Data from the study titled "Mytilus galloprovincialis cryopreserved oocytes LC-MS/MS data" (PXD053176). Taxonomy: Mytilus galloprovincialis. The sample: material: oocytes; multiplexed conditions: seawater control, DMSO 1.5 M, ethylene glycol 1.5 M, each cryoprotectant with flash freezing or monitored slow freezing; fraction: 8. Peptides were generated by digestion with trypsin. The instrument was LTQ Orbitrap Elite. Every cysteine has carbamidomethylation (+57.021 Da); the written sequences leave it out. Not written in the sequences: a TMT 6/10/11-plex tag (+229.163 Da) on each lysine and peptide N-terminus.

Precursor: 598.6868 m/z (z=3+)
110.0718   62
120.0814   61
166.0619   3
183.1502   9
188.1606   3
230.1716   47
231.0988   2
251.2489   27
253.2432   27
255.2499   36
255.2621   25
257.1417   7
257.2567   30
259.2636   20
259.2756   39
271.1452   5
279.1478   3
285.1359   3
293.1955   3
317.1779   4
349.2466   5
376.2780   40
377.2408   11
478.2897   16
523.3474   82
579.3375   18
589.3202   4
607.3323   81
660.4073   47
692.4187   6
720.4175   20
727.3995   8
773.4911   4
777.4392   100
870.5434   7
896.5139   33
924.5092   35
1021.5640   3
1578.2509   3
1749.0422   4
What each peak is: 376.2780 y1 +K, 523.3474 y2 +F, 660.4073 y3 +H, 773.4911 y4 +I, 870.5434 y5 +P, 377.2408 b1 +F, 478.2897 b2 +T, 607.3323 b3 +E, 720.4175 b4 +I, 777.4392 b5 +G, 924.5092 b6 +F, 1021.5640 b7 +P, 589.3202 b3-H2O, 349.2466 a1, 579.3375 a3, 692.4187 a4, 896.5139 a6, 231.0988 internal TE, 257.1417 internal HF-CO, 285.1359 internal HF, 110.0718 imm(H), 120.0814 imm(F), 230.1716 intact tag
Possible sequences: {"FTEIGFPIHFK": 0.99}
Monoisotopic mass: 1793.0282 Da; Precursor error: +5.8 ppm; Backbone bonds with an ion: 10 of 10; From protein: Vitellogenin (MGAL_10B083961, A0A8B6F3S5); Residues: 914-924; Neutral mass: 1793.039 Da; Peptide ends: one end was not made by the enzyme